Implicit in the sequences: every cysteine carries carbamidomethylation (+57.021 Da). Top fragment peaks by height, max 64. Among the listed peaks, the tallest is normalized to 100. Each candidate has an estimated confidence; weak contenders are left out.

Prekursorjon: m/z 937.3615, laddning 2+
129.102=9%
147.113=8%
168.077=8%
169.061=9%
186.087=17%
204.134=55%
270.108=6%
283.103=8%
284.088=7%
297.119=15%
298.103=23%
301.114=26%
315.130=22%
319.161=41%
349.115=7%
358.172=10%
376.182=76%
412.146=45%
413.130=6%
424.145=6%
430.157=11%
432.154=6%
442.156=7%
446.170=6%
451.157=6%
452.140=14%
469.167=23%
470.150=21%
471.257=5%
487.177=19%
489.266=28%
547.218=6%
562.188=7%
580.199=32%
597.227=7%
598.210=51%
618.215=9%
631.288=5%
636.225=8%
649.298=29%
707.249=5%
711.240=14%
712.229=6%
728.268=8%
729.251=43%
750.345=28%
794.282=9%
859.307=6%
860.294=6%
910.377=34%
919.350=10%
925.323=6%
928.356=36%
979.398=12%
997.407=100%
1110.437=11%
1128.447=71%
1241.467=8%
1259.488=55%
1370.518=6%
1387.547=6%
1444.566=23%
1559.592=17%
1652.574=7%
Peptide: QGEN[Deamidated]GQMMSCTCLGN[Deamidated]GK, 99%
Mods: deamidation on N4 and deamidation on N15
Formula: C70H116N22O30S4
Mass error: -1.4 ppm
Explained intensity: 86%
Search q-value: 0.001
Protein: Fibronectin (FN1, P02751)
Neutral mass: 1872.708 Da
Peak assignments: 129.102 (y1-H2O); 147.113 (y1); 168.077 (b2-H2O); 169.061 (b2-NH3); 186.087 (b2); 204.134 (y2); 297.119 (b3-H2O); 298.103 (b3-NH3); 301.114 (N[Deamidated]GQ internal); 315.130 (b3); 319.161 (y3); 349.115 (SCT internal); 358.172 (y4-H2O); 376.182 (y4); 412.146 (b4-H2O); 413.130 (b4-NH3); 430.157 (b4); 432.154 (N[Deamidated]GQM internal); 446.170 (CLGN[Deamidated] internal); 469.167 (b5-H2O); 470.150 (b5-NH3); 487.177 (b5); 489.266 (y5); 597.227 (b6-H2O); 598.210 (b6-NH3); 649.298 (y6); 728.268 (b7-H2O); 729.251 (b7-NH3); 750.345 (y7); 859.307 (b8-H2O); 860.294 (b8-NH3); 910.377 (y8); 928.356 (parent-H2O²⁺); 979.398 (y9-H2O); 997.407 (y9); 1110.437 (y10-H2O); 1128.447 (y10); 1241.467 (y11-H2O); 1259.488 (y11); 1370.518 (y12-NH3); 1387.547 (y12); 1444.566 (y13); 1559.592 (y14); 1652.574 (b15-H2O)

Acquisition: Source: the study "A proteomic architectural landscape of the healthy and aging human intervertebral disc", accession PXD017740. The sample was taken from Homo sapiens. Pulverised disc tissue extracted with 4M GuHCl, ethanol precipitated, reduced/alkylated, trypsin/LysC digested, high-pH reversed-phase fractionated into 4 fractions; nanoLC C18 50 cm, Orbitrap Fusion Lumos, positive DDA, HCD, label-free MaxQuant LFQ. Sample conditions: material: intervertebral disc; extract: 4M guanidine hydrochloride extract, tryptic peptides; fraction: high pH reversed-phase fraction 2. Proteolysis was carried out with trypsin. Instrument: Orbitrap Fusion Lumos (fragmentation by HCD).